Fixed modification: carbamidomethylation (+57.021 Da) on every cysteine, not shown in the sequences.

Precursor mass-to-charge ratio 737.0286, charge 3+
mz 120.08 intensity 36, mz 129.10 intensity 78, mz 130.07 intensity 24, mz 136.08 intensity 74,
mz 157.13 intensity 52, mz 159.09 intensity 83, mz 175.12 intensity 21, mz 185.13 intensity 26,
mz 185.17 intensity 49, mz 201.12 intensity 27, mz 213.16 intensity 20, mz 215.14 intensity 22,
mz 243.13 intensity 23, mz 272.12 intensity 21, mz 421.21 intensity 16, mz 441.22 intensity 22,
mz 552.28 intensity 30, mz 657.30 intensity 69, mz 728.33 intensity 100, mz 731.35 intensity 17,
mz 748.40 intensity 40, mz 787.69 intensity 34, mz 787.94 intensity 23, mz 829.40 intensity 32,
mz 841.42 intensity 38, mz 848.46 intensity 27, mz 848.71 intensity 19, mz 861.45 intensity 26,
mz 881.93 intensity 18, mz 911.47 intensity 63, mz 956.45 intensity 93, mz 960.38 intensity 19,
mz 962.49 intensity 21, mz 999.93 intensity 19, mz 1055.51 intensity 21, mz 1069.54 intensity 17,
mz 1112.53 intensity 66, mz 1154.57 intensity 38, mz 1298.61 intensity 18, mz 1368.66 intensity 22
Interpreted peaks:
  175.12 y(1)
  441.22 y(3)
  657.30 y(5)
  728.33 y(6)
  841.42 y(7)
  421.21 y(7)^2
  956.45 y(8)
  1055.51 y(9)
  1112.53 y(10)
  1298.61 y(11)
  829.40 y(14)^2
  552.28 b(4)
  748.40 b(6)
  911.47 b(7)
  1154.57 b(9)
  1368.66 b(11)
  157.13 int(LA-CO)
  185.13 int(LA)
  272.12 int(GVD)
  120.08 immonium F
  136.08 immonium Y
  159.09 immonium W
Rank 1: KFEFPVYWGVDLASEHER (0.99)
Elemental formula: C104H145N25O29
Theoretical neutral mass: 2208.0640 Da
Precursor error: -0.0 ppm
Share of listed intensity explained: 67%
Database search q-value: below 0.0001
Neutral mass: 2208.064 Da
Order taken from the database: K1-F4, P5-V6, S14-E15, H16-E17

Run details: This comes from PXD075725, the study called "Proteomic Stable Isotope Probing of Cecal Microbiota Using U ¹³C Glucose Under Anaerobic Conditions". Experimental condition: organism: mouse cecal microbiota; treatment: 100% U-13C glucose labelling; medium: deoxygenated M9 medium with 0.3 g/L sodium thioglycolate; setting: anaerobic incubation. The protease here was trypsin. Peptides were fragmented with HCD and the spectra were recorded on Orbitrap Fusion Lumos.